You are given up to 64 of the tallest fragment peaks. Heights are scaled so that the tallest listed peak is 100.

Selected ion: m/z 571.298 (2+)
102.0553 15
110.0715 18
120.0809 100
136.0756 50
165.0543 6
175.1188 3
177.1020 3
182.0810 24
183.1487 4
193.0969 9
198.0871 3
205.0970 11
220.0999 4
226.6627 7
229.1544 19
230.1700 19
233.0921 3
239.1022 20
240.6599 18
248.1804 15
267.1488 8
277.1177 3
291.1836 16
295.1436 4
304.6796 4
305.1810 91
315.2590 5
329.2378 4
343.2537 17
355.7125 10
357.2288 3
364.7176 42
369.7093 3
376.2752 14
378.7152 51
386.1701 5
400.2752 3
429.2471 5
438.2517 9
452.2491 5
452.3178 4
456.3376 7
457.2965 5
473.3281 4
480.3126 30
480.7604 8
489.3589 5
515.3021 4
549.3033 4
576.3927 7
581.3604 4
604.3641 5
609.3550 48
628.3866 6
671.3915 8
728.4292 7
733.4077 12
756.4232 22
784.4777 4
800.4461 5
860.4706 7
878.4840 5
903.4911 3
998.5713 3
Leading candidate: [+229.1629]-LHEFFGY [0.98]
Modifications: a TMT 6/10/11-plex tag on the N-terminus; Molecular formula: C54[13C]4H77N10[15N]O13; Monoisotopic mass: 1140.5807 Da; Intensity explained: 56%; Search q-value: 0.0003; Neutral mass: 1140.581 Da; Peptide ends: one end was not made by the enzyme
Annotation: {"182.0810": "y1+", "239.1022": "y2+", "386.1701": "y3+", "343.2537": "b1+", "480.3126": "b2+", "609.3550": "b3+", "756.4232": "b4+", "378.7152": "b4++", "903.4911": "b5+", "452.2491": "b5++", "480.7604": "b6++", "369.7093": "b4-H2O++", "315.2590": "a1+", "452.3178": "a2+", "581.3604": "a3+", "728.4292": "a4+", "177.1020": "int FG-CO", "205.0970": "int FG", "267.1488": "int FF-CO", "277.1177": "int EF", "295.1436": "int FF", "102.0553": "immonium E", "110.0715": "immonium H", "120.0809": "immonium F", "136.0756": "immonium Y", "230.1700": "tag ion"}

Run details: The sample is from Oceanidesulfovibrio marinus. Sample conditions: run type: fraction series; strain: CS1; material: cells. Cleavage enzyme: trypsin. Instrument: Q Exactive Plus; fragmentation: HCD.